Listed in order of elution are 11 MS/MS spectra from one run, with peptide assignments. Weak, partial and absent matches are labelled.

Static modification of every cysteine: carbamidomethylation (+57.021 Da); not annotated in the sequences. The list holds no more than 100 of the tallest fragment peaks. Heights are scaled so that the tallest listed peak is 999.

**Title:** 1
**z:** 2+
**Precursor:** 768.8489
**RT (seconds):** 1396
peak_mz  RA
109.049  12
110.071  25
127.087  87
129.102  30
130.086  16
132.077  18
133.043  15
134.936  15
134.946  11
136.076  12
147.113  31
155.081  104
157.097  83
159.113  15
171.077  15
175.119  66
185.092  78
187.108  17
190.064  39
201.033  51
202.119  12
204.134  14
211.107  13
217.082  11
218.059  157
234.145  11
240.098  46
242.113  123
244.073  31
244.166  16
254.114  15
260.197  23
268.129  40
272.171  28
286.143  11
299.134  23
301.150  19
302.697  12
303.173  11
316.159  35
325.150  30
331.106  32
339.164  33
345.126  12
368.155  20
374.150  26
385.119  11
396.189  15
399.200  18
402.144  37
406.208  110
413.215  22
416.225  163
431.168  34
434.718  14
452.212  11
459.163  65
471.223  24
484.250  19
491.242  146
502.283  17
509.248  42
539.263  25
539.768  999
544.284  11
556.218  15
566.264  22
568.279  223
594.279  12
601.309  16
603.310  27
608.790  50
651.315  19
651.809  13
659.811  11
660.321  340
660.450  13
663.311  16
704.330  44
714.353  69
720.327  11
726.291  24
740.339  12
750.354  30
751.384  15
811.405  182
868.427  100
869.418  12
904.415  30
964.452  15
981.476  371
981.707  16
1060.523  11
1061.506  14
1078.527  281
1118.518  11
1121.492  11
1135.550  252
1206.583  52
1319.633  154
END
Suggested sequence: GCP(+15.99)AGPP(+15.99)GPP(+15.99)GQP(+15.99)GAR, probability 75%
Annotation:
* 127.087 = internal GP-CO
* 133.043 = immonium C(cam)
* 155.081 = internal GP
* 157.097 = internal P(+15.99)A-CO
* 171.077 = internal P(+15.99)G
* 175.119 = y1
* 185.092 = internal P(+15.99)A
* 190.064 = a2
* 211.107 = internal PP(+15.99)
* 218.059 = b2
* 242.113 = internal QP(+15.99)
* 268.129 = internal GPP(+15.99)
* 299.134 = internal P(+15.99)GQ
* 325.150 = internal GPP(+15.99)G
* 331.106 = b3
* 339.164 = internal P(+15.99)AGP
* 374.150 = a4
* 396.189 = internal PP(+15.99)GQ
* 399.200 = y4-NH3
* 402.144 = b4
* 406.208 = y8 2+
* 416.225 = y4
* 431.168 = a5
* 434.718 = y9 2+
* 452.212 = internal P(+15.99)AGPP(+15.99)
* 459.163 = b5
* 491.242 = y10 2+
* 539.768 = y11 2+
* 544.284 = y5
* 556.218 = b6
* 568.279 = y12 2+
* 601.309 = y6
* 651.809 = y14-NH3 2+
* 660.321 = y14 2+
* 714.353 = y7
* 726.291 = b8
* 740.339 = y15 2+
* 811.405 = y8
* 868.427 = y9
* 964.452 = y10-NH3
* 981.476 = y10
* 1061.506 = y11-NH3
* 1078.527 = y11
* 1118.518 = y12-NH3
* 1135.550 = y12
* 1206.583 = y13
* 1319.633 = y14

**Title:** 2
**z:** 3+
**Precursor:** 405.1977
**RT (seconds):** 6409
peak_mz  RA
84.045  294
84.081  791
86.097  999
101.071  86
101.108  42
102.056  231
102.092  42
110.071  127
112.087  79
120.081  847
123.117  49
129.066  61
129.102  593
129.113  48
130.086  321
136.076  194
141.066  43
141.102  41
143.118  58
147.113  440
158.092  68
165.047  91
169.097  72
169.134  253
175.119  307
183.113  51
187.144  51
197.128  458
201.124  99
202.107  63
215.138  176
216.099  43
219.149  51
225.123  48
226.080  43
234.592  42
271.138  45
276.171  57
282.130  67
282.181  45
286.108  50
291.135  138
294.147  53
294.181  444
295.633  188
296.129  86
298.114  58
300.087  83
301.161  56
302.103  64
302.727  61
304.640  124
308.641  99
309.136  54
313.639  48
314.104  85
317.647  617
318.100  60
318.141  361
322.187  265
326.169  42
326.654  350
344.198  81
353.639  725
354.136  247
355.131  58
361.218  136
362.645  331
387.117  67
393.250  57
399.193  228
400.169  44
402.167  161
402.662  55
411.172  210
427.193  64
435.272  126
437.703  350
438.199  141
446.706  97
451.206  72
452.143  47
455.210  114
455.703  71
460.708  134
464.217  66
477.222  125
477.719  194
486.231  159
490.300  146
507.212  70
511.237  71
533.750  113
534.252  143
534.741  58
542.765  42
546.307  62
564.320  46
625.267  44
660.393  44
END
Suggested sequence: ELTNIDPVFK with a calcium ion in place of two protons (+37.947 Da) (unlocalised), probability 90%
Annotation:
* 84.045 = immonium E-H2O
* 84.081 = immonium K-NH3
* 86.097 = immonium L/I
* 101.108 = immonium K
* 102.056 = a1
* 120.081 = immonium F
* 129.102 = y1-H2O
* 130.086 = y1-NH3
* 147.113 = y1
* 197.128 = y3 2+
* 215.138 = a2
* 225.123 = b2-H2O
* 276.171 = y2-H2O
* 294.181 = y2
* 326.169 = b3-H2O
* 344.198 = internal PVF
* 393.250 = y3
* 399.193 = precursor-H2O 3+
* 427.193 = y7-NH3 2+
* 477.222 = y8-H2O 2+
* 477.719 = y8-NH3 2+
* 486.231 = y8 2+
* 490.300 = y4
* 534.252 = y9-NH3 2+
* 542.765 = y9 2+
* 625.267 = y5-H2O

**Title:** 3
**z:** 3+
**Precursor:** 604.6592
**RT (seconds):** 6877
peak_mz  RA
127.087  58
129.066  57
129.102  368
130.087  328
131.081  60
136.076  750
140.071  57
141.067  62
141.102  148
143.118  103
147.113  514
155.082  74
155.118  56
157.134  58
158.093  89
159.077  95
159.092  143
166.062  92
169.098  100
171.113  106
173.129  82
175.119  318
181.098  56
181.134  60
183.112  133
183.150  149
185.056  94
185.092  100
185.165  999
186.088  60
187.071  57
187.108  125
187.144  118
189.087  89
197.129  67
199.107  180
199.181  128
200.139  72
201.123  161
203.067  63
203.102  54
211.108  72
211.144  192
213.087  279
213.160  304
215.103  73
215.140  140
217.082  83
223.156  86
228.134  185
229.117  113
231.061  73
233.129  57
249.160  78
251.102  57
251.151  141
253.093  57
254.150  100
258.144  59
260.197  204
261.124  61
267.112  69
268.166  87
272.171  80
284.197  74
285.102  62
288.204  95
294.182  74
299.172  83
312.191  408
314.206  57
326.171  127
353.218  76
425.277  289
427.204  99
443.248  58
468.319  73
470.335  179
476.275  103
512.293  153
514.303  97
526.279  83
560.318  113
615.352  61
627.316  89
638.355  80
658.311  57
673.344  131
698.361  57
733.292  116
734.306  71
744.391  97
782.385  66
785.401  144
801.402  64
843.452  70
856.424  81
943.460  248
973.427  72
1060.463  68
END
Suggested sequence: VIGENNEVLVETPEIR via the M+1 peak, probability 90%
Theoretical neutral mass: 1809.9472 Da
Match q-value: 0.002
Annotation:
* 158.093 = y1-NH3
* 175.119 = y1
* 185.165 = a2
* 213.160 = b2
* 288.204 = y2
* 299.172 = y5-H2O 2+
* 514.303 = y4
* 615.352 = y5
* 627.316 = b6
* 698.361 = y12-NH3 2+
* 744.391 = y6
* 843.452 = y7

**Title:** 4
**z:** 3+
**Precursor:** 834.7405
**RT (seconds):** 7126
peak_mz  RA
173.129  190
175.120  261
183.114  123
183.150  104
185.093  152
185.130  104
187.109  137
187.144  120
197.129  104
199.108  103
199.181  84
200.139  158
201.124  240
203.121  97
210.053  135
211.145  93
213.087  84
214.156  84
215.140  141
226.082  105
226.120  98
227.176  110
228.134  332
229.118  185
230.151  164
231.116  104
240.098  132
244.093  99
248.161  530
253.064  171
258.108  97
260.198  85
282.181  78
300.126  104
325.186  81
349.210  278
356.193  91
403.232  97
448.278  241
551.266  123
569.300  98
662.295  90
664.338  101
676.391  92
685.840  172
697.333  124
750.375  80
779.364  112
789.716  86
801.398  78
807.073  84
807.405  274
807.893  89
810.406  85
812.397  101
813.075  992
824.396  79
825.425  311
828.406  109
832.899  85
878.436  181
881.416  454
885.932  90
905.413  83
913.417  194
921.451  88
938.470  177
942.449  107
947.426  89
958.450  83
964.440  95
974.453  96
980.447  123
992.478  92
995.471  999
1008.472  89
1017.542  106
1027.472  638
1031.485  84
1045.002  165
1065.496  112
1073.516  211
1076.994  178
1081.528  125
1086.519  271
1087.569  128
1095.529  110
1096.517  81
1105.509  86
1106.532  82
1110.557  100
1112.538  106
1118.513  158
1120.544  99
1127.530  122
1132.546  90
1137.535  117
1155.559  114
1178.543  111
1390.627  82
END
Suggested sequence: VQQLM(+15.99)DRFERDFEDLDVTTK via the M+1 peak, probability 90%
Theoretical neutral mass: 2500.1904 Da
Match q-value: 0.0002
Annotation:
* 200.139 = a2
* 228.134 = b2
* 230.151 = y2-H2O
* 248.161 = y2
* 349.210 = y3
* 356.193 = b3
* 448.278 = y4
* 676.391 = y6
* 807.893 = y13 2+
* 813.075 = precursor-CH4SO 3+
* 828.406 = precursor-H2O 3+
* 885.932 = y14 2+
* 913.417 = b14 2+
* 1008.472 = y16-NH3 2+
* 1027.472 = b16 2+
* 1073.516 = y17 2+
* 1076.994 = b17 2+
* 1118.513 = b18-H2O 2+
* 1127.530 = b18 2+
* 1137.535 = y18 2+

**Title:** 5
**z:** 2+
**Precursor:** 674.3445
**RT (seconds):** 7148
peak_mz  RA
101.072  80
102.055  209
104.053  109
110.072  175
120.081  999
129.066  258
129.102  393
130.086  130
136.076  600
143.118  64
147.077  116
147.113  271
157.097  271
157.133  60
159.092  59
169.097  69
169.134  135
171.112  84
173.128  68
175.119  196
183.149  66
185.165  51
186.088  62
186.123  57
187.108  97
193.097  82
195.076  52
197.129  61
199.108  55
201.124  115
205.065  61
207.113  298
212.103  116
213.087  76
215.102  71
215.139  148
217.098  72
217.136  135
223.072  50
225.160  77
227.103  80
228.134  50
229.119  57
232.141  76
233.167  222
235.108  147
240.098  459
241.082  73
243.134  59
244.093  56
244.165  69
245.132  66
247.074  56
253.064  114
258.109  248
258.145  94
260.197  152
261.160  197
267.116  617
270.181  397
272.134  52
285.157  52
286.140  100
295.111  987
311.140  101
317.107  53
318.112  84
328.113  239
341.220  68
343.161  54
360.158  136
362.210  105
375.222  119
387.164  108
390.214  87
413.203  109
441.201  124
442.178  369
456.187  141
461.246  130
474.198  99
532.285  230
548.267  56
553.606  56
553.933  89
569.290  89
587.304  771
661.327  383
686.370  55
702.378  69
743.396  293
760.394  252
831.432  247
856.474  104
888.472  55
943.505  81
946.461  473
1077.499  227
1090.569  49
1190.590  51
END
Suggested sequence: GVLMDAVEAATNR via the M+1 peak, probability 99%
Theoretical neutral mass: 1345.6660 Da
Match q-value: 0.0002
Annotation:
* 102.055 = immonium E
* 104.053 = immonium M
* 129.102 = a2
* 157.097 = b2
* 175.119 = y1
* 270.181 = b3
* 272.134 = y2-NH3
* 286.140 = internal DAV
* 318.112 = internal MDA
* 360.158 = internal LMD
* 390.214 = y3
* 461.246 = y4
* 532.285 = y5
* 661.327 = y6
* 760.394 = y7
* 831.432 = y8
* 946.461 = y9
* 1077.499 = y10
* 1190.590 = y11
Probable co-eluting peptide: EQFSIGVPDDLK/2 at m/z 674.34, with y1 147.113, b2 258.109, y2 260.197, y3 375.222, y5 587.304, y6 686.370, y7 743.396, y8 856.474, y9 943.505

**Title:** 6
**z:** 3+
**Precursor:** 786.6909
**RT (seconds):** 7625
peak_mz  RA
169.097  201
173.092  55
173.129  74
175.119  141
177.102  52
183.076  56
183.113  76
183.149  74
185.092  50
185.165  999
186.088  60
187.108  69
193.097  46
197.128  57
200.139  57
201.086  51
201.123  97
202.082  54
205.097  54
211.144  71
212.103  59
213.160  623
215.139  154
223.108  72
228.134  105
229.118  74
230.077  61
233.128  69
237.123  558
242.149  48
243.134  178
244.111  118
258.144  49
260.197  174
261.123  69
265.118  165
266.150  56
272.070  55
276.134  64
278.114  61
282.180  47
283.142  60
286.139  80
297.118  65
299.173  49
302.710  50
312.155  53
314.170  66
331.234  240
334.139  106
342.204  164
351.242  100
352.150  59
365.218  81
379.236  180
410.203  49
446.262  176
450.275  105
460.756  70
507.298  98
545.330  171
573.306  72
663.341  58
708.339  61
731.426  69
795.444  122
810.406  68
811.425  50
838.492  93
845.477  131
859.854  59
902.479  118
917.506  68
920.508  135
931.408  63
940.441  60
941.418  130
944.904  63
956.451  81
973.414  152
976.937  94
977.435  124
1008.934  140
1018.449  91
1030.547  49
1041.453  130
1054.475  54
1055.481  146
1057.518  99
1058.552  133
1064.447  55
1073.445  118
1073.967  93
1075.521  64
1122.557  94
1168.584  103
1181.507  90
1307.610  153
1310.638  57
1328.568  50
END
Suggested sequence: VLEAGGLDCDM(+15.99)ENANSVVDALK with a sodium ion in place of a proton (+21.982 Da) (unlocalised), probability 90%
Annotation:
* 185.165 = a2
* 186.088 = internal AGG
* 213.160 = b2
* 228.134 = internal GGL
* 260.197 = y2
* 286.139 = internal VDA
* 299.173 = internal AGGL
* 314.170 = internal LEA
* 331.234 = y3
* 342.204 = b3
* 446.262 = y4
* 545.330 = y5
* 731.426 = y7
* 845.477 = y8
* 859.854 = y15 2+
* 941.418 = y18-CH4SO 2+
* 944.904 = y17 2+
* 973.414 = y18 2+
* 976.937 = y19-CH4SO 2+
* 977.435 = y19-CH4SO 2+ 13C
* 1008.934 = y19 2+
* 1030.547 = y10
* 1041.453 = y20-CH4SO 2+
* 1064.447 = y20-H2O 2+
* 1073.445 = y20 2+

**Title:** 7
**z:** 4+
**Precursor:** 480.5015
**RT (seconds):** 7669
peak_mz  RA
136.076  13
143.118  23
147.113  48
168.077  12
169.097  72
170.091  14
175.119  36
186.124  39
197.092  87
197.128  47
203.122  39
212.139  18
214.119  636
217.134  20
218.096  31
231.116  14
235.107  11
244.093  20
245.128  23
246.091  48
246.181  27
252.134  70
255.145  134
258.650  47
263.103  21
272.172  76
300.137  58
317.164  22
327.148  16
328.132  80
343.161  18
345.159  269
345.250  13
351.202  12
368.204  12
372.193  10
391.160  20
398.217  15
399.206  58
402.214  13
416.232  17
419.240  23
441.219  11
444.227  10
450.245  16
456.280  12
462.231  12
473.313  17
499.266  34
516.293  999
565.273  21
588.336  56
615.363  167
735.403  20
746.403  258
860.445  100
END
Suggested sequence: LPAFYHGHVAFIDFQR via the M+1 peak, probability 45%
Annotation:
* 136.076 = immonium Y
* 175.119 = y1
* 450.245 = y3
* 462.231 = b8 2+
* 565.273 = y4

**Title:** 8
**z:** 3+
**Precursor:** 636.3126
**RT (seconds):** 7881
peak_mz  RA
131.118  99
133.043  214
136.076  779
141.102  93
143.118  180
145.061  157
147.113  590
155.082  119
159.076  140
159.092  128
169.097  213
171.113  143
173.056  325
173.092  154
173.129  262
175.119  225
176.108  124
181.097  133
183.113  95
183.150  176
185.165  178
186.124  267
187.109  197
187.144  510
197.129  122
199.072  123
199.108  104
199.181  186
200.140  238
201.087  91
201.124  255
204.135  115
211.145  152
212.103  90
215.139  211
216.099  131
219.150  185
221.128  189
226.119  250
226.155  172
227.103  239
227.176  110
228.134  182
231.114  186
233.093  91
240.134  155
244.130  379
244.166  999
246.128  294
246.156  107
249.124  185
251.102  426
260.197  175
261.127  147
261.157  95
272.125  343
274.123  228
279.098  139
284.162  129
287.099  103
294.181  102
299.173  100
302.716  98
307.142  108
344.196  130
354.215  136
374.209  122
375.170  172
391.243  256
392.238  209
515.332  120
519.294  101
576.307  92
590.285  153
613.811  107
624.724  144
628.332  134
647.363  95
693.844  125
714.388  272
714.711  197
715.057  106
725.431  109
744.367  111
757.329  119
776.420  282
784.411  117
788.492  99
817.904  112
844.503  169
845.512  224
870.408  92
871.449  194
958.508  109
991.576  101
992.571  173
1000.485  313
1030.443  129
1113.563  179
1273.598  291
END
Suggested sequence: N(+0.98)GVFTICIESHQFQPK via the M+1 peak, probability 90%
Theoretical neutral mass: 1904.9091 Da
Annotation:
* 133.043 = immonium C(cam)
* 145.061 = a2
* 147.113 = y1
* 173.056 = b2
* 226.155 = y2-H2O
* 244.130 = a3
* 244.166 = y2
* 272.125 = b3
* 354.215 = y3-H2O
* 375.170 = internal TIC
* 519.294 = y4
* 693.844 = y11 2+
* 744.367 = y12 2+
* 784.411 = y6
* 817.904 = y13 2+
* 871.449 = y7
* 1000.485 = y8
* 1113.563 = y9
* 1273.598 = y10

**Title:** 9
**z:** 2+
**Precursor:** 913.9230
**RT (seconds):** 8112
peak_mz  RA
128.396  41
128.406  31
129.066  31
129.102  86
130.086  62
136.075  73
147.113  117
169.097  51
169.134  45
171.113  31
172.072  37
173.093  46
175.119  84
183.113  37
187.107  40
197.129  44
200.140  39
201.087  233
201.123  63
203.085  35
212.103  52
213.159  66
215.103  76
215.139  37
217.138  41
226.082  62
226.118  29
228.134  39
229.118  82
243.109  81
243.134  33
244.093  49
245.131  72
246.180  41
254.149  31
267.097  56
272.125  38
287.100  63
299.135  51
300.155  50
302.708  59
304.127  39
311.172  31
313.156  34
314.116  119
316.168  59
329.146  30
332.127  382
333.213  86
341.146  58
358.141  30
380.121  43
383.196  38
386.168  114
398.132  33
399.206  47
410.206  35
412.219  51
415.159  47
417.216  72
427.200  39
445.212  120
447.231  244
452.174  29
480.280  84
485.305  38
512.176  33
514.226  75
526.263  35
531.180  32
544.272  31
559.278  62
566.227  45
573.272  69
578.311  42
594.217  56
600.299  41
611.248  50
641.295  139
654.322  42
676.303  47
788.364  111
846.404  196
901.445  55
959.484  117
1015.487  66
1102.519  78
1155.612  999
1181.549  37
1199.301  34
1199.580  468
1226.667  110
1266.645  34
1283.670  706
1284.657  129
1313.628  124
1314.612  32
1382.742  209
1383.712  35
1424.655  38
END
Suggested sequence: unidentified

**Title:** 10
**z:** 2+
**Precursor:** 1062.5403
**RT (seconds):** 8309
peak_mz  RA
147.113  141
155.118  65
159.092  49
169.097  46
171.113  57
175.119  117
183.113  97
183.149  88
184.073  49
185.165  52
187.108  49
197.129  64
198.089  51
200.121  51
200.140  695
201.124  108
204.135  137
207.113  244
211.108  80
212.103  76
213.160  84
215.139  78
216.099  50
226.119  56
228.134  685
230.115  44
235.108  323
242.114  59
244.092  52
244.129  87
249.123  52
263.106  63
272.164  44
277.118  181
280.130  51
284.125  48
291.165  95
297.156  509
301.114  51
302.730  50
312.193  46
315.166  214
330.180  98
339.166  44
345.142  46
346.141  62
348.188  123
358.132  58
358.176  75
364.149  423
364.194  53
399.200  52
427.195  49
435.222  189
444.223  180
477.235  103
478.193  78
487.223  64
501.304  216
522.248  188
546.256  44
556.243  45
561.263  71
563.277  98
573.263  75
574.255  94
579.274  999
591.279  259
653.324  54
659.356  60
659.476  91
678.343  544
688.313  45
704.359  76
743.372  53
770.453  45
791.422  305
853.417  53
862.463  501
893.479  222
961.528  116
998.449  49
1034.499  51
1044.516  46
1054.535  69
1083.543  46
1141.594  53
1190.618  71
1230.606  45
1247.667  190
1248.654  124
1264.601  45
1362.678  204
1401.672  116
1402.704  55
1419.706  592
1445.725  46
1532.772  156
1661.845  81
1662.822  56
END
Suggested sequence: NISFEIGN(+0.98)GQTVALVGSSGSGK via the M+1 peak, probability 85%
Theoretical neutral mass: 2122.0542 Da
Annotation:
* 147.113 = y1
* 171.113 = internal IG
* 183.113 = internal IS-H2O
* 185.165 = internal LV-CO
* 187.108 = y2-NH3
* 200.140 = a2
* 201.124 = internal IS
* 204.135 = y2
* 207.113 = internal SF-CO
* 211.108 = b2-NH3
* 212.103 = internal QT-H2O
* 213.160 = internal LV
* 226.119 = internal VGS-H2O
* 228.134 = b2
* 230.115 = internal QT
* 235.108 = internal SF
* 244.129 = internal VGS
* 249.123 = internal FE-CO
* 277.118 = internal FE
* 291.165 = y3
* 297.156 = b3-H2O
* 301.114 = internal N(+0.98)GQ
* 315.166 = b3
* 330.180 = y4-H2O
* 346.141 = internal SFE-H2O
* 348.188 = y4
* 364.149 = internal SFE
* 435.222 = y5
* 444.223 = b4-H2O
* 477.235 = internal ISFE
* 522.248 = y6
* 561.263 = y7-H2O
* 573.263 = b5-H2O
* 574.255 = b5-NH3
* 579.274 = y7
* 591.279 = b5
* 678.343 = y8
* 704.359 = b6
* 743.372 = b7-H2O
* 791.422 = y9
* 862.463 = y10
* 961.528 = y11
* 1247.667 = y14
* 1362.678 = y15
* 1419.706 = y16
* 1445.725 = b14
* 1532.772 = y17
* 1661.845 = y18

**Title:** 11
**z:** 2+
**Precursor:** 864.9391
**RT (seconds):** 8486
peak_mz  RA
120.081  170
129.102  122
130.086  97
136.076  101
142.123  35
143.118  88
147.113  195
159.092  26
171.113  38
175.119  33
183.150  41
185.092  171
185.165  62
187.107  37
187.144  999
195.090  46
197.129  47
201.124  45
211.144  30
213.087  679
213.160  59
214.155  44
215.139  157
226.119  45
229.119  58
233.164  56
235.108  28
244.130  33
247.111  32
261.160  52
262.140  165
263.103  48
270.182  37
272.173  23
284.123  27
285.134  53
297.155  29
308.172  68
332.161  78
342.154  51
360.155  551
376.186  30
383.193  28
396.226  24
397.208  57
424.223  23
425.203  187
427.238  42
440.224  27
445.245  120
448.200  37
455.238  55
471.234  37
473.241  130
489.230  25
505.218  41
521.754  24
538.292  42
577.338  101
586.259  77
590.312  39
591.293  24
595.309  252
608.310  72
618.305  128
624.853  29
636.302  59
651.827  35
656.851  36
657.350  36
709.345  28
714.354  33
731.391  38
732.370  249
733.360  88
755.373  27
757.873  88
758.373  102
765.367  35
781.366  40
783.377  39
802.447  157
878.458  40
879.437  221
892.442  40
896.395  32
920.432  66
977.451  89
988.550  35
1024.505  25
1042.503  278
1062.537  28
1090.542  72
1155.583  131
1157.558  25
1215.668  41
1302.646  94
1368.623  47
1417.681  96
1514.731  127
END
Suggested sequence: TLPDFLYFHGIYDK, probability 99%
Theoretical neutral mass: 1727.8559 Da
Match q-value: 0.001
Annotation:
* 120.081 = immonium F
* 129.102 = y1-H2O
* 130.086 = y1-NH3
* 136.076 = immonium Y
* 143.118 = internal GI-CO
* 147.113 = y1
* 171.113 = internal GI
* 183.150 = internal LP-CO
* 185.092 = internal PD-CO
* 187.144 = a2
* 195.090 = internal HG
* 197.129 = b2-H2O
* 211.144 = internal LP
* 213.087 = internal PD
* 215.139 = b2
* 233.164 = internal FL-CO
* 235.108 = internal DF-CO
* 244.130 = y2-H2O
* 261.160 = internal FL
* 262.140 = y2
* 263.103 = internal DF
* 285.134 = internal FH
* 308.172 = internal HGI
* 342.154 = internal FHG
* 360.155 = internal PDF
* 376.186 = internal DFL
* 424.223 = internal FLY
* 425.203 = y3
* 440.224 = y7 2+
* 448.200 = internal YFH
* 455.238 = internal FHGI
* 471.234 = internal HGIY
* 473.241 = internal LPDF
* 505.218 = internal YFHG
* 521.754 = y8 2+
* 538.292 = y4
* 595.309 = y5
* 636.302 = internal PDFLY
* 651.827 = y10 2+
* 709.345 = y11 2+
* 714.354 = y6-H2O
* 732.370 = y6
* 757.873 = y12 2+
* 758.373 = y12 2+ 13C
* 783.377 = internal PDFLYF
* 879.437 = y7
* 1042.503 = y8
* 1155.583 = y9
* 1302.646 = y10
* 1417.681 = y11
* 1514.731 = y12

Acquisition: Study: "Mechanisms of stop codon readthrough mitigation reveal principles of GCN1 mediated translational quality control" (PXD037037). The study's record names Caenorhabditis elegans and Homo sapiens. Peptides were produced with trypsin as the protease. MS instrument: Q Exactive HF | fragmentation: HCD.